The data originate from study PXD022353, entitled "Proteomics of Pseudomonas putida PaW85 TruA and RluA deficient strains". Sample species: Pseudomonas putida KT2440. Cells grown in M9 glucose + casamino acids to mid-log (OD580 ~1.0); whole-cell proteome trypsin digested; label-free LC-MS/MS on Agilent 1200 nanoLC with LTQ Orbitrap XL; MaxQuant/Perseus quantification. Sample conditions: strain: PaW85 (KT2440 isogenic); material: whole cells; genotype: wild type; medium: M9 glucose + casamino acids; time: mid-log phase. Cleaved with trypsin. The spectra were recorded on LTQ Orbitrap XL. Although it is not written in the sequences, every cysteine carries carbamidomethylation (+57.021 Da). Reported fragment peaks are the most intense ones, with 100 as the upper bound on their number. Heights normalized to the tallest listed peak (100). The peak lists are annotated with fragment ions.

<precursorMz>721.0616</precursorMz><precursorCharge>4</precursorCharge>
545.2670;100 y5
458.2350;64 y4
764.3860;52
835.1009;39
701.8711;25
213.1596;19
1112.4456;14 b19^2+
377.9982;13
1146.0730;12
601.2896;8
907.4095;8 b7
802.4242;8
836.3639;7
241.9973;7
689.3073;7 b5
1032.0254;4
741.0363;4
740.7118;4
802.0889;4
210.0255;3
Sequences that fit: {"KWDMQFAPSICHGCSSGCNISPGER": "90%"}
Elemental formula: C119H181N37O39S4
Error: -0.9 ppm
From protein: NADH-quinone oxidoreductase subunit G (nuoG, Q88FH2)
Taxon: Pseudomonas putida